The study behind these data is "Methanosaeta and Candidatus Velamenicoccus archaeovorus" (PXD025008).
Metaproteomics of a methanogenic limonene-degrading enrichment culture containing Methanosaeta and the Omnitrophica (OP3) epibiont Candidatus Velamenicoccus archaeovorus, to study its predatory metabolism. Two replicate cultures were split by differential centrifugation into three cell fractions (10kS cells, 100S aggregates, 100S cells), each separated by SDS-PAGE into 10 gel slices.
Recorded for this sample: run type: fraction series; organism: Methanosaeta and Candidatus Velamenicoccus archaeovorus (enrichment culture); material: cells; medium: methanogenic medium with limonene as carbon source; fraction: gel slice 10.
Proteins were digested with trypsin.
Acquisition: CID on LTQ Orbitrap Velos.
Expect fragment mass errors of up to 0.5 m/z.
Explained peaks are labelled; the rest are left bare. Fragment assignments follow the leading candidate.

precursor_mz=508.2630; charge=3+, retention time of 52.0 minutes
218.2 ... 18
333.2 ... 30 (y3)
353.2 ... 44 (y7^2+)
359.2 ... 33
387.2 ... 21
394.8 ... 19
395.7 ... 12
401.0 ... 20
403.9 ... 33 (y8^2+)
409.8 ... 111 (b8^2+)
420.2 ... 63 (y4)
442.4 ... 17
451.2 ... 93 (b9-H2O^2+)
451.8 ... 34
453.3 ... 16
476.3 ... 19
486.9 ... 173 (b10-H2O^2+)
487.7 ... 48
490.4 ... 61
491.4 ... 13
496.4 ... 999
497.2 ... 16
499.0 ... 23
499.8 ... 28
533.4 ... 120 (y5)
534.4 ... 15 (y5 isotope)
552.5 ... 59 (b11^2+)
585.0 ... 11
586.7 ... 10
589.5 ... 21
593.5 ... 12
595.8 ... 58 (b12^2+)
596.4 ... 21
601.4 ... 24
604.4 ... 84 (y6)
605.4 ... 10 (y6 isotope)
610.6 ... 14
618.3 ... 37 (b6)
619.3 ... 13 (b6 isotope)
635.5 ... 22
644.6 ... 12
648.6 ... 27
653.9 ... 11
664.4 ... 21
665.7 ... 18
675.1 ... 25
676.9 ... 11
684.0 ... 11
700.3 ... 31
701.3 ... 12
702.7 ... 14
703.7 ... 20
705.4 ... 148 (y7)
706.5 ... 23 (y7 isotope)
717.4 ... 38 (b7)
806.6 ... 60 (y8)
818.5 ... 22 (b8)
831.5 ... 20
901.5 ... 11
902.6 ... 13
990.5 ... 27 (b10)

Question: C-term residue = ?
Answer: Lysine, K.

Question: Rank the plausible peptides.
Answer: VGEFANVTTALSDAK
P(correct): 99%

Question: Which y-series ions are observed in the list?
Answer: y3, y4, y5, y6, y7 and y8.

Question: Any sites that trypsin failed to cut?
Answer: No missed cleavages.

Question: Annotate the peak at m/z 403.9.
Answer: m/z 403.9 is y8^2+: the last 8 residues (TTALSDAK), charge 2+.

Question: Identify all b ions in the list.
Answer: b6, b7, b8, b10, b11 and b12.